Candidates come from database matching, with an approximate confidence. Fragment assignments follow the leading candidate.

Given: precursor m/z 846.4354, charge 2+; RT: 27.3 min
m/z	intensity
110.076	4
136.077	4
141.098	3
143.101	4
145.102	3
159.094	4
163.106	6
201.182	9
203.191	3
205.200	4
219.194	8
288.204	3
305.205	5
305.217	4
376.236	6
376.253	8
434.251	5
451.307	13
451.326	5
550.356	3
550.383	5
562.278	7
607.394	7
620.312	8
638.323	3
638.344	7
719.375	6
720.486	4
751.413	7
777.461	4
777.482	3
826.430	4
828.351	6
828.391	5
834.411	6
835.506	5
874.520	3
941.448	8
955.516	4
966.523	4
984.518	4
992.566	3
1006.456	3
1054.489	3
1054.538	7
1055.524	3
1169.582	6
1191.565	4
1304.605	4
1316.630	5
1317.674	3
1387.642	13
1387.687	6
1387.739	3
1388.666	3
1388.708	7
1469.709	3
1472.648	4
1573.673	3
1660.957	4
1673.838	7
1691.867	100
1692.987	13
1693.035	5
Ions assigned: 288.204 [y2]; 376.253 [b1]; 562.278 [y5]; 638.344 [b3]; 828.391 [y7]; 941.448 [y8]; 1054.538 [y9]; 1169.582 [y10]; 1316.630 [y11]
Matches:
* [+304.2054]-AFDLLHEGGC[+57.0215]LR (confidence 0.90)
Chemical formula: C67[13C]7H118N21[15N]O21S | Intensity explained: 13% | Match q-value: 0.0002 | Measured neutral mass: 1690.856 Da

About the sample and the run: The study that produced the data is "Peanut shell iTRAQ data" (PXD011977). The biological source of the sample is Arachis hypogaea. Sample details: run type: fraction series; material: shell; extract: high-pH reversed-phase peptide fraction; itraq channels: mixed treatment conditions. Cleaved with trypsin. Source instrument: TripleTOF 5600.